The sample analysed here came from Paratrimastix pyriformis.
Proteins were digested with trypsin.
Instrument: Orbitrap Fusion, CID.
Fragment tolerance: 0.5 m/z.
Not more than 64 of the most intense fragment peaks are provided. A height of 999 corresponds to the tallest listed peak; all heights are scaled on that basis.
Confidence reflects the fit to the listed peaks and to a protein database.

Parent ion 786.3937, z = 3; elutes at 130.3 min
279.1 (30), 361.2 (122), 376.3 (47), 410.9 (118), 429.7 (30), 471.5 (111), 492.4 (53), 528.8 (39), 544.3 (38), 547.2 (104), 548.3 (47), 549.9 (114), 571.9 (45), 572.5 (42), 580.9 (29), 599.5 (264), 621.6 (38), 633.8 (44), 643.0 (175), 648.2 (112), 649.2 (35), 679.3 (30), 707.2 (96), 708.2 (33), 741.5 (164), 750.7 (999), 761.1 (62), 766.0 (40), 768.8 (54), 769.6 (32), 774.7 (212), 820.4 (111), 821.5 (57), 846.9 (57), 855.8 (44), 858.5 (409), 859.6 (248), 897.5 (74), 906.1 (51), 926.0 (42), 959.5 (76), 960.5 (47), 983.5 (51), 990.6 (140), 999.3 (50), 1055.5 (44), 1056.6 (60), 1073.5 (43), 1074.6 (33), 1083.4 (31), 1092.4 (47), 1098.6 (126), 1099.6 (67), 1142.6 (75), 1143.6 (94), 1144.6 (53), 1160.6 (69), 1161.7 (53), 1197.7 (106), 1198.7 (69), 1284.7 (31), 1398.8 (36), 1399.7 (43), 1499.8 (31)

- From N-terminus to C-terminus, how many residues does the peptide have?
  Residues: 18.

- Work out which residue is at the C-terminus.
  Arginine, i.e. R.

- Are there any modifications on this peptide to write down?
  Yes. Reportable: a TMT 6/10/11-plex tag on the N-terminus.

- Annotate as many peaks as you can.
  y2 at 361.2, b5++ at 410.9, y7++ at 429.7, b3 at 544.3, y4 at 547.2, y4 isotope at 548.3, b7++ at 549.9, y10++ at 580.9, b8++ at 599.5, b9-H2O++ at 633.8, b9++ at 643.0, y5 at 648.2, y5 isotope at 649.2, b4 at 707.2, b4 isotope at 708.2, b11-H2O++ at 741.5, b11++ at 750.7, b5 at 820.4, b5 isotope at 821.5, y7 at 858.5, y7 isotope at 859.6, b14++ at 906.1, y8 at 959.5, y8 isotope at 960.5, b6 at 983.5, y9-H2O at 1055.5, y9 at 1073.5, y9 isotope at 1074.6, b7 at 1098.6, b7 isotope at 1099.6, y10 at 1160.6, y10 isotope at 1161.7, b8 at 1197.7, b8 isotope at 1198.7, b9 at 1284.7, b10 at 1398.8, b11 at 1499.8

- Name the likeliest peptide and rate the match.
  1. [TMT6plex]-DAQYIYDVSNTPLTGEWR (prob. 99%)